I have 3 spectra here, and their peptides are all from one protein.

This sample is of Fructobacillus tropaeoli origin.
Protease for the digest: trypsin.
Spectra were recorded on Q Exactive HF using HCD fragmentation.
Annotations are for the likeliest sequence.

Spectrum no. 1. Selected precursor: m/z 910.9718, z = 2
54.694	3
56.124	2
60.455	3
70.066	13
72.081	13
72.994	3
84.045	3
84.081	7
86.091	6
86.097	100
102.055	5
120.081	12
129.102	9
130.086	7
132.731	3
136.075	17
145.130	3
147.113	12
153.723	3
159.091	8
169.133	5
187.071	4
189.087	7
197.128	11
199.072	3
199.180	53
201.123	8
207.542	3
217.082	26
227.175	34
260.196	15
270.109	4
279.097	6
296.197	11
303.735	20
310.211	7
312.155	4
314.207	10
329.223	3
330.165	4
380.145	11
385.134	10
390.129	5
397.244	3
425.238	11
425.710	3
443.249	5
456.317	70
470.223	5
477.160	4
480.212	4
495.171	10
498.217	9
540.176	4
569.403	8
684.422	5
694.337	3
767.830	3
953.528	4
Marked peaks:
- imm. P, 70.07
- imm. V, 72.08
- imm. E-H2O, 84.05
- imm. K-NH3, 84.08
- imm. L/I, 86.10
- imm. E, 102.06
- imm. F, 120.08
- y1-H2O, 129.10
- y1-NH3, 130.09
- imm. Y, 136.08
- y1, 147.11
- int PV-CO, 169.13
- int SE-CO, 189.09
- int PV, 197.13
- int SE-H2O, 199.07
- a2, 199.18
- int LS, 201.12
- int SE, 217.08
- b2, 227.18
- y2, 260.20
- int PGD, 270.11
- int YD, 279.10
- b3-H2O, 296.20
- int IPV, 310.21
- int LSE-H2O, 312.16
- b3, 314.21
- int LSE, 330.17
- int SEY, 380.15
- int PGDD, 385.13
- b4-H2O, 425.24
- b4, 443.25
- y4, 456.32
- int SEYD, 495.17
- int PGDDI, 498.22
- y5, 569.40
- y6, 684.42
- y9, 953.53
Candidate peptides:
* LLSEYDFPGDDIPVIK (0.99)

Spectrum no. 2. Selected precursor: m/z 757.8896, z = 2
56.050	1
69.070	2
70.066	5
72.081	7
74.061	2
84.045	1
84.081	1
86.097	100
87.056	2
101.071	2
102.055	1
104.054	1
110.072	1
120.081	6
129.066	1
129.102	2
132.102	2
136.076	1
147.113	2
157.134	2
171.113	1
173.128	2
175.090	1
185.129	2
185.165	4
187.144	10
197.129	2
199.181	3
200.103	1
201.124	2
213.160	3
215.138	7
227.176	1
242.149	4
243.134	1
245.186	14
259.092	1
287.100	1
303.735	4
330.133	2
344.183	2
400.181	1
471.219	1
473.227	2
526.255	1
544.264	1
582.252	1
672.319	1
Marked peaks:
- a1, 74.06
- imm. E-H2O, 84.05
- imm. L/I, 86.10
- imm. N, 87.06
- imm. Q, 101.07
- imm. E, 102.06
- int AG, 129.07
- y1, 132.10
- int AL-CO, 157.13
- int IG, 171.11
- int AL, 185.13
- a2, 187.14
- b2-H2O, 197.13
- int AQ, 200.10
- b2, 215.14
- y2-H2O, 227.18
- int IGA, 242.15
- int LE, 243.13
- y2, 245.19
- int EE, 259.09
- int GDN, 287.10
- b3, 344.18
- int EAQA, 400.18
- b4, 473.23
- b5-H2O, 526.26
- b5, 544.26
- b6, 672.32
Candidate peptides:
* TLEEAQAGDNIGALL (0.99)

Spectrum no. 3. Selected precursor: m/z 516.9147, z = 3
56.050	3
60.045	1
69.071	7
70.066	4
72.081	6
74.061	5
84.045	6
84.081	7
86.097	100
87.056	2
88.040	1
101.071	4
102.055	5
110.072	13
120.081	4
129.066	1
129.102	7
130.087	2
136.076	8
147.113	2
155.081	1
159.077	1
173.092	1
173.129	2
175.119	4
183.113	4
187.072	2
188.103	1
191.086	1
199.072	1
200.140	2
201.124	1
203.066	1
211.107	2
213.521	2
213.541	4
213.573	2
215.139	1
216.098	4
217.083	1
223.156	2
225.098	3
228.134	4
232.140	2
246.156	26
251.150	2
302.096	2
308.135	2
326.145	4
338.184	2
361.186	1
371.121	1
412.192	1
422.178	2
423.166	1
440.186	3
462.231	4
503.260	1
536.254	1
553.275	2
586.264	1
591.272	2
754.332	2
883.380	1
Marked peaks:
- imm. S, 60.05
- imm. T, 74.06
- imm. E-H2O, 84.05
- imm. L/I, 86.10
- imm. N, 87.06
- imm. D, 88.04
- imm. E, 102.06
- imm. H, 110.07
- imm. Y, 136.08
- int DA-CO, 159.08
- y1, 175.12
- int DA, 187.07
- int NT-CO, 188.10
- int TD-H2O, 199.07
- a2, 200.14
- b2-NH3, 211.11
- int NT, 216.10
- int TD, 217.08
- int HI-CO, 223.16
- int SH, 225.10
- b2, 228.13
- y2, 246.16
- int HI, 251.15
- int TSH-H2O, 308.14
- int TSH, 326.15
- int SHI, 338.18
- y3, 361.19
- int NTSH, 440.19
- y4, 462.23
- b5-NH3, 536.25
- b5, 553.28
- b10-NH3 2+, 586.26
- y5, 591.27
- y6, 754.33
- y7, 883.38
Candidate peptides:
* INTSHIEYETDAR (0.99)

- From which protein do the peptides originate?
  Elongation factor Tu (tuf, A0A3F3H228).

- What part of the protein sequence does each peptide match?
  INTSHIEYETDAR (63-75), LLSEYDFPGDDIPVIK (157-172), TLEEAQAGDNIGALL (266-280).

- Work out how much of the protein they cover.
  11% of the protein: 44 of 395 residues.